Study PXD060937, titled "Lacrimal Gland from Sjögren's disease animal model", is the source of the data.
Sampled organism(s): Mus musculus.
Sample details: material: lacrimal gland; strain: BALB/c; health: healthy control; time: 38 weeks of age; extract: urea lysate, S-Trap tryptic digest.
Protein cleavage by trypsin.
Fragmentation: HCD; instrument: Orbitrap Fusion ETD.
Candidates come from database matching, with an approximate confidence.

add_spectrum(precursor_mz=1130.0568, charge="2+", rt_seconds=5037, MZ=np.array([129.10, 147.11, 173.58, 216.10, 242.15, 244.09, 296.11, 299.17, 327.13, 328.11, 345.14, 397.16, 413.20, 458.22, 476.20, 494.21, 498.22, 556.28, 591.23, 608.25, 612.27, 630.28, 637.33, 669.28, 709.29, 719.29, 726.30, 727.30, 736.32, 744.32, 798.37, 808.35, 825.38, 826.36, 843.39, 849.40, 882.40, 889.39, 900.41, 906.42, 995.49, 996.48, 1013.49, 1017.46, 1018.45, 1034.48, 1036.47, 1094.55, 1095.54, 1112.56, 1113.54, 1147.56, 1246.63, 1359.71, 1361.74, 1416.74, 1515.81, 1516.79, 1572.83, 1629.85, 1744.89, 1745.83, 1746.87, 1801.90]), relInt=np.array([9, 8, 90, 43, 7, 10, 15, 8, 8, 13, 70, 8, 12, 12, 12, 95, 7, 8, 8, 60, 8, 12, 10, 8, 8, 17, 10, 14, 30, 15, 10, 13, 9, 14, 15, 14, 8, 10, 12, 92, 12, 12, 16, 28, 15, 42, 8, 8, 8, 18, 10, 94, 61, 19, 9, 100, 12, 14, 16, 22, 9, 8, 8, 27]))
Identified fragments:
y1+	147.11
y2+	296.11
y3+	397.16
y4+	494.21
y5+	608.25
y6+	736.32
y7+	849.40
y8+	906.42
y9+	1034.48
y10+	1147.56
y11+	1246.63
y12+	1359.71
y13+	1416.74
y14+	1515.81
y15+	1572.83
y16+	1629.85
y17+	1744.89
y18+	1801.90
b2+	216.10
b3+	345.14
b4+	458.22
b6+	630.28
b8+	744.32
b9+	843.39
b10+	900.41
b11+	1013.49
b12+	1112.56
y1-H2O+	129.10
y4-H2O+	476.20
y5-NH3+	591.23
y6-NH3+	719.29
y8-NH3+	889.39
y9-NH3+	1017.46
b3-H2O+	327.13
b3-NH3+	328.11
b5-NH3+	498.22
b6-H2O+	612.27
b7-H2O+	669.28
b8-H2O+	726.30
b8-NH3+	727.30
b9-H2O+	825.38
b9-NH3+	826.36
b10-H2O+	882.40
b11-H2O+	995.49
b11-NH3+	996.48
b12-H2O+	1094.55
b12-NH3+	1095.54
internal LQ	242.15
internal NE	244.09
internal LQG	299.17
Possible identities: {"TNELGDGGVGLVLQGLQNPTC(+45.99)K": "99%"}
PTMs: methylthio (MMTS) blocking on C21
Theoretical neutral mass: 2258.1035 Da
Precursor mass error: -2.0 ppm
Share of listed intensity explained: 84%
Precursor neutral mass: 2258.099 Da
Order taken from the database: T1-N2